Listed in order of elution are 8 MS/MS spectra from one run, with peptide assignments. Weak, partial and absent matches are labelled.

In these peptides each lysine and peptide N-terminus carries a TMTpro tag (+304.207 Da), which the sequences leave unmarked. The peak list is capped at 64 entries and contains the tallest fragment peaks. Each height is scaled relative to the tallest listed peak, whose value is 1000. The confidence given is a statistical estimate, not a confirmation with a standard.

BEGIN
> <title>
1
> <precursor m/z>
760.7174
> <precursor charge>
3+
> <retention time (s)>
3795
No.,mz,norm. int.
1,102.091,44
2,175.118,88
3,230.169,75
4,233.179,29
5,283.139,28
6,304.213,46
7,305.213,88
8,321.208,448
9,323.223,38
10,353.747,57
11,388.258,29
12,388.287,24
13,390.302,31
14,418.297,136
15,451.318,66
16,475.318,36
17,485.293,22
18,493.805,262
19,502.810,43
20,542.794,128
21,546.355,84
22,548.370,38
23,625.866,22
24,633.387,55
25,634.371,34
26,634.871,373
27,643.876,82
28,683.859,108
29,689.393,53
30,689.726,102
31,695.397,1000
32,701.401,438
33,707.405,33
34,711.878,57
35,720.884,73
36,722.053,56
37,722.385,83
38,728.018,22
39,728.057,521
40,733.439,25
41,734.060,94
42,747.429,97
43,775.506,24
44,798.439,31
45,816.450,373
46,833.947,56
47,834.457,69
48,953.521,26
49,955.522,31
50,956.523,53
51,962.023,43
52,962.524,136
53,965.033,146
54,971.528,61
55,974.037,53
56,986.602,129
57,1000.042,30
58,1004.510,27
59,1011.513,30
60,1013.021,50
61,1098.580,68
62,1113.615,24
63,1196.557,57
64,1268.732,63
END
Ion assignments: 175.12 y1+ +R | 304.21 y2++ +K | 353.75 y3++ +V | 542.79 y6++ +PNS(ph) | 683.86 y9++ +PGQ | 418.30 b1+ +L | 475.32 b2+ +G | 546.36 b3+ +A | 633.39 b4+ +S | 747.43 b5+ +N | 1196.56 b9+ | 775.51 y4-H3PO4+ | 388.26 y4-H3PO4++ | 986.60 y6-H3PO4+ | 493.81 y6-H3PO4++ | 1268.73 y9-H3PO4+ | 634.87 y9-H3PO4++ | 816.45 b6-H3PO4+ | 1098.58 b9-H3PO4+ | 390.30 a1+ | 728.06 prec-H3PO4+++ | 283.14 int(PGQ) | 305.21 cleaved tag
Proposed peptide: LGASNS(ph)PGQPNS(ph)VKR (very high, 99%)

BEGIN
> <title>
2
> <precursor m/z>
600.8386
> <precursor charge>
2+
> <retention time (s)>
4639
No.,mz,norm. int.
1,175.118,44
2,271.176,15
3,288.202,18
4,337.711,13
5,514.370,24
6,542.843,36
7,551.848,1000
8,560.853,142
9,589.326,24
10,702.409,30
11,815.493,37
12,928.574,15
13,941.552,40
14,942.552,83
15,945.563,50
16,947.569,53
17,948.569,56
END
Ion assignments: 175.12 y1+ +R | 288.20 y2+ +I | 514.37 y4+ +LI | 271.18 y2-NH3+ | 589.33 b3-H3PO4+ | 702.41 b4-H3PO4+ | 815.49 b5-H3PO4+ | 928.57 b6-H3PO4+ | 551.85 prec-H3PO4++
Proposed peptide: SQS(ph)LIIR (moderate, 70%); S(ph)QSLLLR (very low, 15%); SQS(ph)LLLR (very low, 10%)

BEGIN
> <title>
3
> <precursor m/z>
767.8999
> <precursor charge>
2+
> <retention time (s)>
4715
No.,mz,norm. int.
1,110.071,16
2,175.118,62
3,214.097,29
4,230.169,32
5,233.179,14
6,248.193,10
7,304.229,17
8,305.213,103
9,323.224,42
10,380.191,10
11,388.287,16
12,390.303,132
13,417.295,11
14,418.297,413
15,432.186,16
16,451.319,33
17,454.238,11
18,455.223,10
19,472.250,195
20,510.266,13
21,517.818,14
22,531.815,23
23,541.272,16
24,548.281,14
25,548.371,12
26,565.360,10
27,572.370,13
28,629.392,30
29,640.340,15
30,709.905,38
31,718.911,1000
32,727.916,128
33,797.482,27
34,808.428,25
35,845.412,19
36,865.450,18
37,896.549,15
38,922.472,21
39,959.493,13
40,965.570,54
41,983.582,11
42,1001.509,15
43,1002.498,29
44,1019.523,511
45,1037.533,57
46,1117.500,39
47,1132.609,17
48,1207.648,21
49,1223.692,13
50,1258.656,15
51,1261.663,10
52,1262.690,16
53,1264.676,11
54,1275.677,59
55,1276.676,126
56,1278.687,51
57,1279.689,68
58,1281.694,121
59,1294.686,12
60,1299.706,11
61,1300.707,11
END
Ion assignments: 175.12 y1+ +R | 472.25 y4+ +PAE | 1117.50 y11+ | 418.30 b1+ +L | 572.37 b3+ +PG | 629.39 b4+ +G | 797.48 b6+ +PA | 896.55 b7+ +V | 454.24 y4-H2O+ | 455.22 y4-NH3+ | 541.27 y5-H3PO4+ | 640.34 y6-H3PO4+ | 808.43 y8-H3PO4+ | 865.45 y9-H3PO4+ | 922.47 y10-H3PO4+ | 1019.52 y11-H3PO4+ | 510.27 y11-H3PO4++ | 965.57 b8-H3PO4+ | 390.30 a1+ | 718.91 prec-H3PO4++ | 380.19 int(PGGPA) | 305.21 cleaved tag
Proposed peptide: LPGGPAVS(ph)PAER (very high, 99%)

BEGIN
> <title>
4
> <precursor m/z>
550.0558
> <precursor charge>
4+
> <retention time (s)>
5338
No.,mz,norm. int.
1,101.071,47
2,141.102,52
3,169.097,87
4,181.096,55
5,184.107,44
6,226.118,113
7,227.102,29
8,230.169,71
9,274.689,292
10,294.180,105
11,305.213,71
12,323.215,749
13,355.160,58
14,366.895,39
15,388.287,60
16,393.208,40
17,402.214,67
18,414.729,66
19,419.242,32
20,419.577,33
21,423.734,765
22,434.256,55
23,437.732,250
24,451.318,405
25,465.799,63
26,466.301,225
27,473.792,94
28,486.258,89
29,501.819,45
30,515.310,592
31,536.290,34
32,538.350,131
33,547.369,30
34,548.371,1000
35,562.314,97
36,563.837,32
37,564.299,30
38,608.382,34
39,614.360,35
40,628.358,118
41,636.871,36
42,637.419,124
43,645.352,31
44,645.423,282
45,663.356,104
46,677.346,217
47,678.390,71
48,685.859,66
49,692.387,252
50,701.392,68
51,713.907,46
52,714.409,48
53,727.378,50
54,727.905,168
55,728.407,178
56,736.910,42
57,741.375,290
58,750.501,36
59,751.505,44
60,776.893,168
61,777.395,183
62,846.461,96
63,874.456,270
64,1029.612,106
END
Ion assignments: 451.32 y1+ +K | 548.37 y2+ +P | 274.69 y2++ | 645.42 y3+ +P | 323.22 y3++ | 608.38 b2+ +FR | 473.79 b5++ +PLQ | 564.30 b6++ +T(ph) | 677.35 b8++ +PE | 741.38 b9++ +Q | 776.89 b10++ +A | 1029.61 b6-H3PO4+ | 515.31 b6-H3PO4++ | 563.84 b7-H3PO4++ | 628.36 b8-H3PO4++ | 692.39 b9-H3PO4++ | 727.91 b10-H3PO4++ | 141.10 int(AP-CO) | 169.10 int(AP) | 227.10 int(PE) | 355.16 int(PEQ) | 101.07 imm(Q) | 305.21 cleaved tag | 728.41 b10-H3PO4++ iso1 | 777.40 b10++ iso1
Proposed peptide: FRPLQT(ph)PEQAPPK (very high, 99%)

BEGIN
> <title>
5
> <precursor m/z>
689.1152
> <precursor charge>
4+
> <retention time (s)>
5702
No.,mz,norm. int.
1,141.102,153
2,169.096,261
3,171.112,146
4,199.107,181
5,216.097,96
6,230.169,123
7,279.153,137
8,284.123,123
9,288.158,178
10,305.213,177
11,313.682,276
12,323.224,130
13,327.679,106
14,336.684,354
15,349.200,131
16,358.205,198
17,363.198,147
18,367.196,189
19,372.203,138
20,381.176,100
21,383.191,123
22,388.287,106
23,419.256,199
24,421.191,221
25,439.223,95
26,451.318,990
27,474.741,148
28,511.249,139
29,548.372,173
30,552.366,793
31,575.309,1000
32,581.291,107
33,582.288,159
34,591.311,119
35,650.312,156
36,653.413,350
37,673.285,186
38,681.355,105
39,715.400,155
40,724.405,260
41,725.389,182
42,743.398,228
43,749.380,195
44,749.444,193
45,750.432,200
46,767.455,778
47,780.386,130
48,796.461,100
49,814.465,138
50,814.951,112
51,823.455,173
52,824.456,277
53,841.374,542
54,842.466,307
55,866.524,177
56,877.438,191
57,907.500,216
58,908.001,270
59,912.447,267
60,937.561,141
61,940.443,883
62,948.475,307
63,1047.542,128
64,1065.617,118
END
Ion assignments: 451.32 y1+ +K | 552.37 y2+ +T | 653.41 y3+ +T | 767.46 y4+ +N | 866.52 y5+ +V | 937.56 y6+ +A | 1065.62 y7+ +Q | 724.41 y11++ | 823.46 y13++ +PT | 907.50 y15++ +PA | 419.26 b1+ +N | 673.29 b3+ +SS(ph) | 841.37 b5+ +PA | 940.44 b6+ +V | 749.44 y4-H2O+ | 750.43 y4-NH3+ | 715.40 y11-H2O++ | 575.31 b3-H3PO4+ | 743.40 b5-H3PO4+ | 842.47 b6-H3PO4+ | 912.45 a6+ | 141.10 int(PA-CO) | 169.10 int(PA) | 171.11 int(AV) | 199.11 int(PT) | 216.10 int(NT) | 284.12 int(PEG) | 367.20 int(PAPT) | 383.19 int(PEGV) | 511.25 int(PEGVQ) | 581.29 int(PTPEGV) | 582.29 int(PEGVQA) | 305.21 cleaved tag | 908.00 y15++ iso1
Proposed peptide: NSS(ph)PAVPAPTPEGVQAVNTTK (low, 50%); NS(ph)SPAVPAPTPEGVQAVNTTK (low, 50%)
Same sequence; the site is what is uncertain.

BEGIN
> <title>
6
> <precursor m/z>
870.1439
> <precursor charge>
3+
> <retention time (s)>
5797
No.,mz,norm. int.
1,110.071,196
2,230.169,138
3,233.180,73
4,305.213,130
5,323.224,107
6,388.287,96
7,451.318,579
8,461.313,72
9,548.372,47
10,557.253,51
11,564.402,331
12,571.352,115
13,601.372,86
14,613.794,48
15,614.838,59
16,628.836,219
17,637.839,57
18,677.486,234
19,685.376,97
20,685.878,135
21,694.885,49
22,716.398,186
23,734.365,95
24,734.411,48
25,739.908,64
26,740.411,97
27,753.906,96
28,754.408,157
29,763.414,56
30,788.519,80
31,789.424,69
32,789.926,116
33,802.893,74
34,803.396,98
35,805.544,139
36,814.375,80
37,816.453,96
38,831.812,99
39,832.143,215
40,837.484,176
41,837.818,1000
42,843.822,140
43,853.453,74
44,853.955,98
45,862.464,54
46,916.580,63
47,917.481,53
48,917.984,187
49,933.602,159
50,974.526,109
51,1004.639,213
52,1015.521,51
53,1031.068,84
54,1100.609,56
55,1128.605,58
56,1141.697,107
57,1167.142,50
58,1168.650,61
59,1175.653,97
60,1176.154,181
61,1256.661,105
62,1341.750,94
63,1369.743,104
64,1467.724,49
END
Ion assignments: 451.32 y1+ +K | 564.40 y2+ +L | 677.49 y3+ +L | 805.54 y4+ +Q | 933.60 y5+ +Q | 1004.64 y6+ +A | 1141.70 y7+ +H | 571.35 y7++ | 461.31 b1+ +R | 814.38 b4+ +AS(ph)D | 557.25 b8++ | 613.79 b9++ +I | 1467.72 b11+ +QL | 734.37 b11++ | 802.89 b12++ +H | 788.52 y4-NH3+ | 916.58 y5-NH3+ | 601.37 b3-H3PO4+ | 716.40 b4-H3PO4+ | 1015.52 b8-H3PO4+ | 1128.61 b9-H3PO4+ | 1256.66 b10-H3PO4+ | 628.84 b10-H3PO4++ | 1369.74 b11-H3PO4+ | 685.38 b11-H3PO4++ | 753.91 b12-H3PO4++ | 789.42 b13-H3PO4++ | 853.45 b14-H3PO4++ | 917.48 b15-H3PO4++ | 837.48 prec-H3PO4+++ | 110.07 imm(H) | 305.21 cleaved tag | 685.88 b11-H3PO4++ iso1 | 754.41 b12-H3PO4++ iso1 | 789.93 b13-H3PO4++ iso1 | 803.40 b12++ iso1 | 853.96 b14-H3PO4++ iso1
Proposed peptide: RAS(ph)DGGANIQLHAQQLLK (high, 90%)

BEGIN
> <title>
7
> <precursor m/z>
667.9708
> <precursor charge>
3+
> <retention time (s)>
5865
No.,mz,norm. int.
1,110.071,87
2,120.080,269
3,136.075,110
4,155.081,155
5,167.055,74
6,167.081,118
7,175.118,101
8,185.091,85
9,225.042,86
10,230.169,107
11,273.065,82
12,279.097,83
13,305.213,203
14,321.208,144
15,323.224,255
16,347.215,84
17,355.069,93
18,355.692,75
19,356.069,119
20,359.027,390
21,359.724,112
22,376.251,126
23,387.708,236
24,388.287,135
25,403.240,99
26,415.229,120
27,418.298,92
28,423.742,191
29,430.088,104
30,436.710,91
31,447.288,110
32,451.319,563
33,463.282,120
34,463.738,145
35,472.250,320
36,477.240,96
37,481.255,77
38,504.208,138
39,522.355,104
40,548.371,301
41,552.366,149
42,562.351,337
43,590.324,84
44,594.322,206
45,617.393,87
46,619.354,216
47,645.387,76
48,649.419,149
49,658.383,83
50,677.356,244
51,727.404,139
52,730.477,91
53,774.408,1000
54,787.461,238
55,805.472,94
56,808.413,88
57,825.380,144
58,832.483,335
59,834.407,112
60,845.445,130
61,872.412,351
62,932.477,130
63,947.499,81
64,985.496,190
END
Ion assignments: 175.12 y1+ +R | 477.24 y4+ +TNS | 590.32 y5+ +L | 677.36 y6+ +S | 774.41 y7+ +P | 387.71 y7++ | 845.45 y8+ +A | 932.48 y9+ +S | 418.30 b1+ +L | 658.38 b4-H3PO4+ | 825.38 b5-H3PO4+ | 120.08 imm(F) | 305.21 cleaved tag
Proposed peptide: LS(ph)NGS(ph)FSAPSLTNSR (high, 95%)

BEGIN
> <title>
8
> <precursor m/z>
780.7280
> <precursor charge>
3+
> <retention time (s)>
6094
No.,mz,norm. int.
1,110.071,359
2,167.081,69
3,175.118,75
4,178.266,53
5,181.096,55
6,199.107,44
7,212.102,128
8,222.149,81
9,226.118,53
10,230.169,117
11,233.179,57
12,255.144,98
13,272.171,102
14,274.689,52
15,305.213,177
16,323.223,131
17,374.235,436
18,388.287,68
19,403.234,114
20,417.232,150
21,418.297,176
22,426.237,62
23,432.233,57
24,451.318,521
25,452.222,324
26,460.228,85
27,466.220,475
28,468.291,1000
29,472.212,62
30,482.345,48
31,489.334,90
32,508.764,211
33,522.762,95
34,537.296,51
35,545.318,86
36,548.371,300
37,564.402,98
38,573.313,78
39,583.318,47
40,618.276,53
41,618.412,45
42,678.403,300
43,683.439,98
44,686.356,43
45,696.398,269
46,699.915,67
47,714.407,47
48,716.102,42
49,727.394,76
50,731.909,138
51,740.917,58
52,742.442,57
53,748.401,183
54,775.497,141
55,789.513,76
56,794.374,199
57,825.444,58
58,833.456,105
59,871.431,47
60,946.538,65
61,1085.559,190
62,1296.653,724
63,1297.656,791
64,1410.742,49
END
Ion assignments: 175.12 y1+ +R | 272.17 y2+ +P | 468.29 y4+ +PV | 583.32 y5+ +D | 825.44 y7+ +LE | 1085.56 y9+ +PY | 1296.65 y11+ +PN | 472.21 b1+ +S(ph) | 794.37 b4+ +PPQ | 466.22 b5++ +H | 522.76 b6++ +I | 255.14 y2-NH3+ | 696.40 b4-H3PO4+ | 833.46 b5-H3PO4+ | 417.23 b5-H3PO4++ | 946.54 b6-H3PO4+ | 460.23 int(PPQH) | 573.31 int(PPQHI) | 618.28 int(PYLED) | 110.07 imm(H) | 305.21 cleaved tag | 1297.66 y11+ iso1
Proposed peptide: S(ph)PPQHIPNPYLEDPVPR (very high, 99%)

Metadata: TMT-labelled peptides enriched for phosphopeptides (pS/pT/pY), fractionated, analysed by LC-MS with a 180 min gradient. The sample: fraction: 1. Digested with trypsin. Fragmented using HCD.